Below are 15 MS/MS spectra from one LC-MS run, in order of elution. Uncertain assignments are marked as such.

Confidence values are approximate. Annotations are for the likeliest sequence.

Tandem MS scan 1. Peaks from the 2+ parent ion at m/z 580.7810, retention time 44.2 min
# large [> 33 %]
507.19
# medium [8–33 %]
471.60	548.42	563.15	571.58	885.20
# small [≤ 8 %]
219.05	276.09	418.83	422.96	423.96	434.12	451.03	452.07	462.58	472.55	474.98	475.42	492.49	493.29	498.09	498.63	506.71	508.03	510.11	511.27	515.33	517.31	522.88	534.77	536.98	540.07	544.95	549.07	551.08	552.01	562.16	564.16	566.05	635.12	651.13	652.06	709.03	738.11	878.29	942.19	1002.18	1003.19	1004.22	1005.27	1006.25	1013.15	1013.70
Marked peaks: 219.05 y2; 276.09 y3; 422.96 y4; 423.96 y4 isotope; 452.07 b1; 510.11 y5; 511.27 y5 isotope; 562.16 b2-H2O; 563.15 b2-NH3; 564.16 b2-NH3 isotope; 571.58 precursor-H2O++; 651.13 b3; 652.06 b3 isotope; 709.03 y7; 738.11 b4; 885.20 b5; 942.19 b6
Likeliest peptide: [TMTpro]-FQASM[Oxidation]GAE, probability 0.99

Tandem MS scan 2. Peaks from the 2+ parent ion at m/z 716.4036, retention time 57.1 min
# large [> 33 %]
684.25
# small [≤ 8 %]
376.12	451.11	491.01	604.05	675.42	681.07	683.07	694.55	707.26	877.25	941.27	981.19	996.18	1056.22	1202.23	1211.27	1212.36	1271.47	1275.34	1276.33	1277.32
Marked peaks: 451.11 y1; 491.01 b2; 707.26 precursor-H2O++; 941.27 y5; 981.19 b6
Likeliest peptide: [TMTpro]-ADLM[Oxidation]TEK[TMTpro], probability 0.80

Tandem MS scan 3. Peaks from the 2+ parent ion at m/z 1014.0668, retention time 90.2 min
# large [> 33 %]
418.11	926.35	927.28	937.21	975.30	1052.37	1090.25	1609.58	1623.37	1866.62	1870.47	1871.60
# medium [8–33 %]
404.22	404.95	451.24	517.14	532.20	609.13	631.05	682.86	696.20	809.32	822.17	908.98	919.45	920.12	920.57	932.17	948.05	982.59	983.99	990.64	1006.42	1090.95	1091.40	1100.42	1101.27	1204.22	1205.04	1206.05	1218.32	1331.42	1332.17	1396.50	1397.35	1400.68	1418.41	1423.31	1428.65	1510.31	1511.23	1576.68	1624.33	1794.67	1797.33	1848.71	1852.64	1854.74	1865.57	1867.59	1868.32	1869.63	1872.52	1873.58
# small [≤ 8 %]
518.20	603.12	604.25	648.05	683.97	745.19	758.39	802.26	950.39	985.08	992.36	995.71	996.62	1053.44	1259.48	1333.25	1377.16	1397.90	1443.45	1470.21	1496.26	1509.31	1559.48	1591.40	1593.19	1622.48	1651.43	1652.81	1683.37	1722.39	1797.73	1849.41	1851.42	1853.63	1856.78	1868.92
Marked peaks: 418.11 b1; 451.24 y1; 532.20 b2; 603.12 a3; 609.13 y3; 631.05 b3; 696.20 y4; 745.19 b4; 809.32 y5; 937.21 y6; 975.30 b6; 1052.37 y7; 1053.44 y7 isotope; 1090.25 b7; 1218.32 b8; 1331.42 b9; 1396.50 y10; 1397.35 y10 isotope; 1418.41 b10; 1559.48 b12-NH3; 1576.68 b12; 1609.58 y12
Likeliest peptide: [TMTpro]-INVNTEN[Deamidated]QISSAK[TMTpro], probability 0.99

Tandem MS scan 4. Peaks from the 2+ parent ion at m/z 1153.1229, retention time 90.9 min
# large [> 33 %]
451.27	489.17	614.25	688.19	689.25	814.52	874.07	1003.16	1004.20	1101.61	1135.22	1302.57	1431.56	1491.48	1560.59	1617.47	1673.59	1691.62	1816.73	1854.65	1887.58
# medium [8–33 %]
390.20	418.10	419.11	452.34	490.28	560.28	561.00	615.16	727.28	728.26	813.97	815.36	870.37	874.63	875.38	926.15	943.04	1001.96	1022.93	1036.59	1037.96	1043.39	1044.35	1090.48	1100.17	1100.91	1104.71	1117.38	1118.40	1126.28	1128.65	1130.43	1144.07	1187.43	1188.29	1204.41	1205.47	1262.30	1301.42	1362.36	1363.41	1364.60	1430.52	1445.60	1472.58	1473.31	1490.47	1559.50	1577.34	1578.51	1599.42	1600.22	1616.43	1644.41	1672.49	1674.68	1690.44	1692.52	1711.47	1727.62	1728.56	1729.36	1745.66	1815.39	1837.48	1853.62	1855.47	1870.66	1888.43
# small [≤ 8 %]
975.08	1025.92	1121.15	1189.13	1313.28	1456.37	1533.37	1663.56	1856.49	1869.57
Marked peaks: 390.20 a1; 418.10 b1; 451.27 y1; 452.34 y1 isotope; 489.17 b2; 490.28 b2 isotope; 560.28 b3; 614.25 y2; 615.16 y2 isotope; 688.19 b4; 727.28 y3 or b5-H2O; 814.52 y4; 815.36 y4 isotope; 874.07 b6; 1003.16 b7; 1043.39 y6; 1117.38 b8; 1118.40 b8 isotope; 1187.43 y8; 1204.41 b9; 1301.42 y9; 1362.36 b11; 1430.52 y10; 1472.58 b12-H2O; 1490.47 b12; 1559.50 y11; 1560.59 b13-NH3; 1616.43 y12; 1673.59 b14-NH3; 1674.68 b14-NH3 isotope; 1727.62 y13-NH3; 1728.56 y13-NH3 isotope; 1853.62 b15; 1869.57 y15-NH3; 1870.66 y15-NH3 isotope
Likeliest peptide: [TMTpro]-LAAQGEENSGTQSIYK[TMTpro] as its M+1 isotope, probability 0.45; else [TMTpro]-LAAQGEEN[Deamidated]SGTQSIYK[TMTpro], probability 0.25; else [TMTpro]-LAAQGEENSGTQ[Deamidated]SIYK[TMTpro], probability 0.15; else [TMTpro]-LAAQ[Deamidated]GEENSGTQSIYK[TMTpro], probability 0.10

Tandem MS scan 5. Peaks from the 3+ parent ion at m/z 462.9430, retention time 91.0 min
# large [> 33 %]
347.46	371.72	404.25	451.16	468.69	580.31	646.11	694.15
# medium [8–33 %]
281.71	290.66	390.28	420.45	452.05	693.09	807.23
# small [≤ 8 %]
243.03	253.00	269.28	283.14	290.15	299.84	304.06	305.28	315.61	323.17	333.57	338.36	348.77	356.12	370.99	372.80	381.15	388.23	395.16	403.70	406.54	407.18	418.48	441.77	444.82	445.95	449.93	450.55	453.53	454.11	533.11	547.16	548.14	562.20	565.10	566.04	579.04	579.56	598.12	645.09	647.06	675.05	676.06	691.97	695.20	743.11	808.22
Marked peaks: 290.66 y4++; 404.25 b4++; 451.16 y3; 468.69 b5++; 694.15 b3; 695.20 b3 isotope; 807.23 b4; 808.22 b4 isotope
Likeliest peptide: [TMTpro]-FEILQYIR as its M+1 isotope, probability 0.55

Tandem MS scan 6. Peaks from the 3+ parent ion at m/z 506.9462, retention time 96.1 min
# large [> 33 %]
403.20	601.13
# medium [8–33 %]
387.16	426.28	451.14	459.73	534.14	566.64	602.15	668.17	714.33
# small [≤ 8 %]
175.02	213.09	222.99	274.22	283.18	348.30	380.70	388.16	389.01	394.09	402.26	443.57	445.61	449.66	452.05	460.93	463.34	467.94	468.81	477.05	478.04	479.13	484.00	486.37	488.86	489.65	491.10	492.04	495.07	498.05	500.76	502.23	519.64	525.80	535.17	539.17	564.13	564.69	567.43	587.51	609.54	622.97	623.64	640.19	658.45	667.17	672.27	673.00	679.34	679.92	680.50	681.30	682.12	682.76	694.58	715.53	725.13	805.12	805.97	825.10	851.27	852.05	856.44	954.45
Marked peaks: 175.02 y1; 387.16 y3; 388.16 y3 isotope; 403.20 b4++; 426.28 y7++; 451.14 b5-H2O++ or b5-NH3++; 459.73 b5++; 502.23 y4; 566.64 b7++; 601.13 y5; 602.15 y5 isotope; 668.17 b3; 714.33 y6; 805.12 b4; 805.97 b4 isotope; 851.27 y7
Likeliest peptide: [TMTpro]-M[Dioxidation]AEHIVDLVR, probability 0.90

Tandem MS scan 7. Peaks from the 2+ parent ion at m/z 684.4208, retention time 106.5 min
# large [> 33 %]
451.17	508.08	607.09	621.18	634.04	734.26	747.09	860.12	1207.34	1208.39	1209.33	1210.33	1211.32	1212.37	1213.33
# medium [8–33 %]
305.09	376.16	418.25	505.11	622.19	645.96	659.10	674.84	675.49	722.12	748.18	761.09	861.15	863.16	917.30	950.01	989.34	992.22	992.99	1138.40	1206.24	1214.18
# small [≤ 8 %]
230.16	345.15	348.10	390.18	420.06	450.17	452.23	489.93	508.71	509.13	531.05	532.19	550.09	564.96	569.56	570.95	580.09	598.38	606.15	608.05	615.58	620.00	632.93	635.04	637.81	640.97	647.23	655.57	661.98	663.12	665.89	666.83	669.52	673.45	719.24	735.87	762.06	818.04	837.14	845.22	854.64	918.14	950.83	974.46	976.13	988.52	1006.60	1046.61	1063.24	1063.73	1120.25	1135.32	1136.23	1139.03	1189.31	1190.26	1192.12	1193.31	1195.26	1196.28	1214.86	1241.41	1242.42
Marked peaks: 348.10 a1; 376.16 b1; 451.17 y1; 452.23 y1 isotope; 505.11 b2; 508.08 y2; 606.15 a3; 621.18 y3; 622.19 y3 isotope; 634.04 b3; 635.04 b3 isotope; 675.49 precursor-H2O++; 734.26 y4; 747.09 b4; 748.18 b4 isotope; 845.22 y5-H2O; 860.12 b5; 861.15 b5 isotope; 863.16 y5; 917.30 b6; 918.14 b6 isotope; 992.22 y6
Likeliest peptide: [TMTpro]-AEELLGK[TMTpro], probability 0.99

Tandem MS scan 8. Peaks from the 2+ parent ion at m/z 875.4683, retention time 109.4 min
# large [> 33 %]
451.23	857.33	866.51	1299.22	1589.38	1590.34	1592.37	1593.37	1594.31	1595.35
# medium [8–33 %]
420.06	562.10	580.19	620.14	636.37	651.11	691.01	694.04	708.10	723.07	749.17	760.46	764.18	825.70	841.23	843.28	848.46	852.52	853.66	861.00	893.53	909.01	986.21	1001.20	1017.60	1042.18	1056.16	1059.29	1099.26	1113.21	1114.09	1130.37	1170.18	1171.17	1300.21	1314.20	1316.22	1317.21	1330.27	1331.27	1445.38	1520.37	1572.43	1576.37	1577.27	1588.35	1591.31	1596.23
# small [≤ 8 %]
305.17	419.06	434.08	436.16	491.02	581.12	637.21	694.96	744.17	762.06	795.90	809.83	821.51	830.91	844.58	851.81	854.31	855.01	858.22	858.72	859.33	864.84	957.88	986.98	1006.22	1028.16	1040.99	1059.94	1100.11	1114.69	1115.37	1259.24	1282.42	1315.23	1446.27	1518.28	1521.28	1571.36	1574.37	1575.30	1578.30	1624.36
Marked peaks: 419.06 b1; 434.08 y1-NH3; 451.23 y1; 562.10 y2-H2O; 580.19 y2; 581.12 y2 isotope; 620.14 b2-NH3; 651.11 y3; 694.04 b3; 694.96 b3 isotope; 764.18 y4; 857.33 b4; 858.22 b4 isotope; 866.51 precursor-H2O++; 893.53 y5; 986.21 b5; 1056.16 y6; 1099.26 b6; 1100.11 b6 isotope; 1113.21 y7; 1114.09 y7 isotope; 1170.18 b7; 1171.17 b7 isotope; 1282.42 b8-NH3; 1299.22 b8; 1300.21 b8 isotope
Likeliest peptide: [TMTpro]-NW[Dioxidation]GYELAEK[TMTpro], probability 0.90

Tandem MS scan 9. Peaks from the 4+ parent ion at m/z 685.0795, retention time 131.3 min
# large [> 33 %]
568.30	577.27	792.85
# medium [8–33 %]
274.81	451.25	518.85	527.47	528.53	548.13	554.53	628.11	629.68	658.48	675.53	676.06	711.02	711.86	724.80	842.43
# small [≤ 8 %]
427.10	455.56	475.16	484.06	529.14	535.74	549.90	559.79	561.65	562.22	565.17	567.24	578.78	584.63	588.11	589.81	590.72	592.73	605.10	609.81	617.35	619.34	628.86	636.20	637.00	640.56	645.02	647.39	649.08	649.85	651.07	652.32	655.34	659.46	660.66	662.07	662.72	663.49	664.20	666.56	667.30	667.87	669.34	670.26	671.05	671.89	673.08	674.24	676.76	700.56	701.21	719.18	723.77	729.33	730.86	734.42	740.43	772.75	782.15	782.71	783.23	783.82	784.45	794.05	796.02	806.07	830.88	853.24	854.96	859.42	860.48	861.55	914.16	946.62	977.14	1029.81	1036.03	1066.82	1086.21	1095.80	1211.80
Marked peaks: 274.81 y2++; 451.25 y1; 548.13 y2; 554.53 y8++; 567.24 b2; 577.27 b9++; 629.68 y9++; 792.85 y11++; 842.43 y12++
Likeliest peptide: [TMTpro]-FDDNGGGSVYYEPNSFGGPK[TMTpro] with a sodium ion in place of a proton (+21.982 Da); the site is not settled, probability 0.90

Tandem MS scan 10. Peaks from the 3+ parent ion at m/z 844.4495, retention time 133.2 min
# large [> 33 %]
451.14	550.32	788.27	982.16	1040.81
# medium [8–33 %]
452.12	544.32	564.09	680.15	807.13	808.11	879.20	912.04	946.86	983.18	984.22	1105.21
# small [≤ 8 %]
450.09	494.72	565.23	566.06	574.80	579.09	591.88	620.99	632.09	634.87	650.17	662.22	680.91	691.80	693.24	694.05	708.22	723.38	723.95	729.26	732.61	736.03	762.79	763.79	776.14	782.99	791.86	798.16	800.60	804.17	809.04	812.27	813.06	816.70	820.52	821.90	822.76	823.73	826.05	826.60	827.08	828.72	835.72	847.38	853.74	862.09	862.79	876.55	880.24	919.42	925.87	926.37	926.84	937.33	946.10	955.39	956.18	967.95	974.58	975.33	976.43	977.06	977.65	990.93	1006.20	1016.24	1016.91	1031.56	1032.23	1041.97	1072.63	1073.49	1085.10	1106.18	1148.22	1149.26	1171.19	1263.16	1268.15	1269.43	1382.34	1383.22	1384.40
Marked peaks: 451.14 y1; 564.09 y2; 565.23 y2 isotope; 693.24 y3; 879.20 y5; 880.24 y5 isotope; 984.22 b15++; 1006.20 b6; 1040.81 b16++; 1105.21 b7; 1106.18 b7 isotope; 1382.34 b9
Likeliest peptide: [TMTpro]-M[Oxidation]PDQLTVYNPATGEEIK[TMTpro] as its M+1 isotope, probability 0.99

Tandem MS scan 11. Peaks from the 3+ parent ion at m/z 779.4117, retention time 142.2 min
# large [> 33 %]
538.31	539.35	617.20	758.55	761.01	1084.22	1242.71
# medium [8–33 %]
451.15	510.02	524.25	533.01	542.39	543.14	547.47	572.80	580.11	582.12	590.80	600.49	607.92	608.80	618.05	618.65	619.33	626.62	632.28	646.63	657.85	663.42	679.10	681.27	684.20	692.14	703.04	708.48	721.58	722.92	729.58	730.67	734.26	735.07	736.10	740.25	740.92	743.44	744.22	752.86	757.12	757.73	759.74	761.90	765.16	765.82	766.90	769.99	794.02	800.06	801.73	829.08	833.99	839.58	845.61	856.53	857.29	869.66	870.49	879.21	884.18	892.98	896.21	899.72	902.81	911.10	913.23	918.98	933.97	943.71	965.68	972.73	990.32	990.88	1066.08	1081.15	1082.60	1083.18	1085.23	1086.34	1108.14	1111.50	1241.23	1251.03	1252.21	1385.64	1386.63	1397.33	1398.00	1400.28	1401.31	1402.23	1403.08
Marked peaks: no ion series assigned
Likeliest peptide: not identified

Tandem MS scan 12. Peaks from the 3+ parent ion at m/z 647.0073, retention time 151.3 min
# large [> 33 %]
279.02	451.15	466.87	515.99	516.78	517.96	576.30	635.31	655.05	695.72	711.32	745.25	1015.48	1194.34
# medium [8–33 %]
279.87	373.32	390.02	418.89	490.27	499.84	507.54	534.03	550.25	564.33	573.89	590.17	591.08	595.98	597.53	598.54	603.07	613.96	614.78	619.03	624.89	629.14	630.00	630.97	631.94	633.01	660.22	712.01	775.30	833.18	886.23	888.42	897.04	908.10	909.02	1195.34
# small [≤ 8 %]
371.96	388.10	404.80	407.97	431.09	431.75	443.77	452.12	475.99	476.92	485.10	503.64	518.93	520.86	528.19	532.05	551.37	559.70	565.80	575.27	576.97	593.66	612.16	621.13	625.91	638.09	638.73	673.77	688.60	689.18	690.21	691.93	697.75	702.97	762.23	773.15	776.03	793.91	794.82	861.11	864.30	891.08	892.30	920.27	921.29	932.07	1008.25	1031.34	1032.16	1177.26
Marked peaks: 371.96 y3-H2O; 390.02 y3; 466.87 b7++; 515.99 b8++; 564.33 b9-H2O++; 590.17 b3; 630.97 y5; 655.05 b10++; 689.18 b4; 711.32 b11++; 775.30 b12++; 833.18 b13++ or a6; 897.04 b14++; 908.10 y7; 909.02 y7 isotope; 1031.34 b8; 1032.16 b8 isotope
Likeliest peptide: [TMTpro]-IATVGDAVNYIQN[Deamidated]QQ, probability 0.55; else [TMTpro]-IATVGDAVN[Deamidated]YIQNQQ, probability 0.25

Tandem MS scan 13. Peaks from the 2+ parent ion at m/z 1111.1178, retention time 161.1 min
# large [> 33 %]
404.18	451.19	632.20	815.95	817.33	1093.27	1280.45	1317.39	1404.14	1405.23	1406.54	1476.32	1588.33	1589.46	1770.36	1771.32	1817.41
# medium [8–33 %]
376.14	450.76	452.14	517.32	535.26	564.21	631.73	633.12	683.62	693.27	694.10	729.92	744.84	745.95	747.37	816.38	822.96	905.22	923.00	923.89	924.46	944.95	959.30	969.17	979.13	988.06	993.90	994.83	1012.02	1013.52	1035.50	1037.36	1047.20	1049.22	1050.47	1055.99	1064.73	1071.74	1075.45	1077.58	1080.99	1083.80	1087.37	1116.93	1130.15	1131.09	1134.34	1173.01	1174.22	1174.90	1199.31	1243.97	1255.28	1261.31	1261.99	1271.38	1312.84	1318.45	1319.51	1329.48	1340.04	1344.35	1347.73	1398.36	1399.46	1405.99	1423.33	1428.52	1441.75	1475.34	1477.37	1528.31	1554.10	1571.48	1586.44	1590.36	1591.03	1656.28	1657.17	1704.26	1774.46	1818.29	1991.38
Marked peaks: 376.14 a1; 404.18 b1; 451.19 y1; 517.32 b2; 564.21 y2; 632.20 b3; 633.12 b3 isotope; 693.27 y3; 694.10 y3 isotope; 816.38 b5; 1134.34 b9; 1317.39 y9; 1318.45 y9 isotope
Likeliest peptide: [TMTpro]-VLDLASGSSYTEELK[TMTpro] as its M+1 isotope, probability 0.99

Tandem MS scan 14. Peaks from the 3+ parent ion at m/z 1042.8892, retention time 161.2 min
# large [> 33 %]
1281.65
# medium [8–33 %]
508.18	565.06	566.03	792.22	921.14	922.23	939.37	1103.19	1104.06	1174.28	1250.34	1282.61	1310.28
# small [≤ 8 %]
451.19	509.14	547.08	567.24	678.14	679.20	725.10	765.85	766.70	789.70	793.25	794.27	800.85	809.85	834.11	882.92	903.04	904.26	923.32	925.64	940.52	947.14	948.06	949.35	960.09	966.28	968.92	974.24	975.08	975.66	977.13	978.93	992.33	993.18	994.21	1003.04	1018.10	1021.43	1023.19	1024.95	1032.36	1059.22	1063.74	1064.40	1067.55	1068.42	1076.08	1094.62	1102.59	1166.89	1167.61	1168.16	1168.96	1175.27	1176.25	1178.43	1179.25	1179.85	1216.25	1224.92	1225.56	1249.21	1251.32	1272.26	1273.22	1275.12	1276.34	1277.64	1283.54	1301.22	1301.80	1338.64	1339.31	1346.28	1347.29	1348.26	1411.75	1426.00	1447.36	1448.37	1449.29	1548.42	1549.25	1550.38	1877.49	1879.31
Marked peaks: 451.19 y1; 508.18 y2; 509.14 y2 isotope; 565.06 y3; 566.03 y3 isotope; 678.14 y4; 679.20 y4 isotope; 792.22 y5; 793.25 y5 isotope; 882.92 b14++; 921.14 y6; 925.64 y16++; 939.37 b15++; 947.14 b6; 948.06 b6 isotope; 992.33 y7; 993.18 y7 isotope; 1103.19 b19++; 1178.43 y9; 1179.25 y9 isotope; 1275.12 y22++; 1281.65 b22++; 1310.28 b23++; 1338.64 b24++; 1347.29 b10; 1348.26 b10 isotope; 1448.37 b11; 1449.29 b11 isotope
Likeliest peptide: [TMTpro]-SADQQLQ[Deamidated]VTATTSQIADAAENIGGK[TMTpro], probability 0.40; else [TMTpro]-SADQQLQVTATTSQ[Deamidated]IADAAENIGGK[TMTpro], probability 0.10; else [TMTpro]-SADQQ[Deamidated]LQVTATTSQIADAAENIGGK[TMTpro], probability 0.10; else [TMTpro]-SADQ[Deamidated]QLQVTATTSQIADAAENIGGK[TMTpro], probability 0.10

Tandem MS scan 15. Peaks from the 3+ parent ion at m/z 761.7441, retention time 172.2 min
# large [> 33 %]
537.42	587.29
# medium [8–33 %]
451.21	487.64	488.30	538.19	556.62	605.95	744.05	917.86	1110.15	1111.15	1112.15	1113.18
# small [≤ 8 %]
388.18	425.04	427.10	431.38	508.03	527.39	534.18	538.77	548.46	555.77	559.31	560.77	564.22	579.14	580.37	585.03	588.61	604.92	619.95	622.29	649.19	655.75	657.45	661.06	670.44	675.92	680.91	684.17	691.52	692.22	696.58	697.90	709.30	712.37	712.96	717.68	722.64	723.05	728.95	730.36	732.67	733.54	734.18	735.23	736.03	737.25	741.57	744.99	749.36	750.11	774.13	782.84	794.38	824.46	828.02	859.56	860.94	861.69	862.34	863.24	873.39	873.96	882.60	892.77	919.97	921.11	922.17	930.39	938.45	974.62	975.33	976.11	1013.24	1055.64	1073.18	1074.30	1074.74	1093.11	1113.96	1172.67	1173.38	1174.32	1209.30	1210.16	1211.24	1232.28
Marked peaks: 425.04 y3; 487.64 b6++; 537.42 b7++; 555.77 y10++; 587.29 b8++; 733.54 b4; 974.62 b6; 1055.64 b7-H2O; 1110.15 y10
Likeliest peptide: [TMTpro]-LDSIQLVVPDDSGTISYR as its M+1 isotope, probability 0.80

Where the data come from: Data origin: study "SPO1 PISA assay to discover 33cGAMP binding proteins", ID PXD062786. Source species: Bacillus phage SPO1. Sample details: material: phage-infected cell lysate; extract: soluble protein after heat treatment (PISA); multiplexed conditions: buffer control, 3′3′-cGAMP 200 µM, 3′3′-cGG 200 µM; heat gradient 48–58 °C. The peptides result from digestion with trypsin. Which instrument and fragmentation? Orbitrap Eclipse and CID. Low-resolution MS/MS; allow 0.5 m/z on fragment masses.